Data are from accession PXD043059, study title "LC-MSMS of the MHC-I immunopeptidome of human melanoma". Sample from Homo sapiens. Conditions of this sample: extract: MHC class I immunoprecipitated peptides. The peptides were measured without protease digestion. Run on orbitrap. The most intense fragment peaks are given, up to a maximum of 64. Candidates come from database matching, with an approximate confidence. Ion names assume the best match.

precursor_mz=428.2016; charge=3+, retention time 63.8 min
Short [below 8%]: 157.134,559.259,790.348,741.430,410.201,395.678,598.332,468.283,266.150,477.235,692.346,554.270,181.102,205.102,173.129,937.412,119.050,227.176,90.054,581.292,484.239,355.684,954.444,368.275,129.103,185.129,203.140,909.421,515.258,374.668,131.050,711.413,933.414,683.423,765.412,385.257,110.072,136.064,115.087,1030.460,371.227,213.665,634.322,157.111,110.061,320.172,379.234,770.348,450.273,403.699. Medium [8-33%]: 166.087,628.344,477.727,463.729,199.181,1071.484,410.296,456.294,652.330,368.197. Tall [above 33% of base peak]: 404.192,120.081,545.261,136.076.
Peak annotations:
166.087,y1 +F
320.172,b2 +RY
692.346,b5 +TDR
404.192,b6^2 +D
954.444,b7 +F
477.727,b7^2
559.259,b8^2 +Y
790.348,b6-NH3
395.678,b6-NH3^2
937.412,b7-NH3
120.081,imm F
136.076,imm Y
First choice: RYTDRDFYF
P(correct): 99%
Alternatives: none
Mods: none; Molecular formula: C60H79N15O17; Monoisotopic mass: 1281.5778 Da; Mass error: +4.0 ppm; Bonds covered: 5 of 8; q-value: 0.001